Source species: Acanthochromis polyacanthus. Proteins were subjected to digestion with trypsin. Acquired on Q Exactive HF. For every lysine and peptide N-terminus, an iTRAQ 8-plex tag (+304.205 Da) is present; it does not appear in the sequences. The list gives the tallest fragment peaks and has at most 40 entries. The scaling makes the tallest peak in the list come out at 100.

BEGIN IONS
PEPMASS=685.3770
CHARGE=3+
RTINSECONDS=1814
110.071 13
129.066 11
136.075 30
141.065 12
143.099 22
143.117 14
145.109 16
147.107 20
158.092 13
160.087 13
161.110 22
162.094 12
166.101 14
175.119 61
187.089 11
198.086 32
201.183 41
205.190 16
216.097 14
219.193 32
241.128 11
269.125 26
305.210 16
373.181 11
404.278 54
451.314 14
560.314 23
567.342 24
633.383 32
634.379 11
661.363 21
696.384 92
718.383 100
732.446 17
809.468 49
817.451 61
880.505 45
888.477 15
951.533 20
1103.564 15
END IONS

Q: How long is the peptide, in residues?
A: It has 18 residues.

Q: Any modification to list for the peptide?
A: No, none.

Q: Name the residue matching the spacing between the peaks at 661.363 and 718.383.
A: Difference 57.020, in line with glycine (G) (residue mass 57.021).

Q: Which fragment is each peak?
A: y1+ +R = 175.119 | y5+ = 560.314 | y6+ +T = 661.363 | y7+ +G = 718.383 | y8+ +V = 817.451 | b1+ +V = 404.278 | b2+ +Y = 567.342 | b3+ +E = 696.384 | b4+ +L = 809.468 | b5+ +A = 880.505 | b6+ +A = 951.533 | y1-NH3+ = 158.092 | y3-NH3+ = 373.181 | internal AG = 129.066 | internal NT-H2O = 198.086 | internal NT = 216.097 | immonium Y = 136.075 | cleaved tag = 305.210

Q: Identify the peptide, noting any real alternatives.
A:
* VYELAAGGTAVGTGLNTR	confident

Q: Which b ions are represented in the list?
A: b1, b2, b3, b4, b5 and b6.

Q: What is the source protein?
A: Fumarate hydratase, mitochondrial (FH, A0A3Q1FPX0), residues 225 to 242.

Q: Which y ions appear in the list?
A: y1, y5, y6, y7 and y8.

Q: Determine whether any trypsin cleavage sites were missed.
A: None were missed.